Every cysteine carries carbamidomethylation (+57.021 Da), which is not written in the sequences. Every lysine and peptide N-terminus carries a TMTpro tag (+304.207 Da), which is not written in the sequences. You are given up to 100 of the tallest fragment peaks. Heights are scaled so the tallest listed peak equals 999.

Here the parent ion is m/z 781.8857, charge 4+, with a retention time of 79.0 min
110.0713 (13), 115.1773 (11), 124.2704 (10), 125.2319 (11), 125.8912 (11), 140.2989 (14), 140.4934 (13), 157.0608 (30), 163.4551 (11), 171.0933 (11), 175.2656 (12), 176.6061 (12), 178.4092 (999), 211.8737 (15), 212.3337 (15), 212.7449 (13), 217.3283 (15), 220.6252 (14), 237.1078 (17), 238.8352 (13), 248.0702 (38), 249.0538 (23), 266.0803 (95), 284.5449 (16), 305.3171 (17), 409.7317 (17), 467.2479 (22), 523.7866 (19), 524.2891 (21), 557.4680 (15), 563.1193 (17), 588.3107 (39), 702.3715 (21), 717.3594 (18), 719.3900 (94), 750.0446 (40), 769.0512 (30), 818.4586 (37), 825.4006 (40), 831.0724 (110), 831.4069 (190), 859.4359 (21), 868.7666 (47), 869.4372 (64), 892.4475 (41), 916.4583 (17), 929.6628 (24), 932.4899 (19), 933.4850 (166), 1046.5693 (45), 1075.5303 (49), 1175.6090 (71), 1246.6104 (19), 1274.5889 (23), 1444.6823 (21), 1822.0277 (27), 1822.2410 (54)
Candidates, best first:
  LADDVDLEQVANETHGHVGADLAALCS, 0.90
Mods: only the fixed ones
Molecular formula: C125[13C]7H211N35[15N]2O48S
Calculated mass: 3123.5103 Da
Mass error: +1.1 ppm
Bond coverage: 11 of 26
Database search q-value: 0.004
Species: Homo sapiens
Observed mass: 3123.514 Da
Peptide ends: one end was not made by the enzyme
What each peak is:
b21+++ isotope 831.4069
b6+ 933.4850
b21+++ 831.0724
y2+ 266.0803
b4+ 719.3900
b8+ 1175.6090
b22+++ 868.7666
b7+ 1046.5693
b23+++ 892.4475
b18+++ 750.0446
y2-H2O+ 248.0702
b5+ 818.4586
b19+++ 769.0512
imm(H) 110.0713

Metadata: The biological source of the sample is Homo sapiens. Sample details: strain: HCT116; material: cell lysate; extract: soluble fraction after 48-58 °C heat gradient; multiplexed treatments: water control, O-acetyl-ADP-ribose, ADP-ribose, nicotinamide, NAD, AMP (1 mM each). Digestion enzyme: trypsin. Setup: Orbitrap Fusion Lumos, HCD.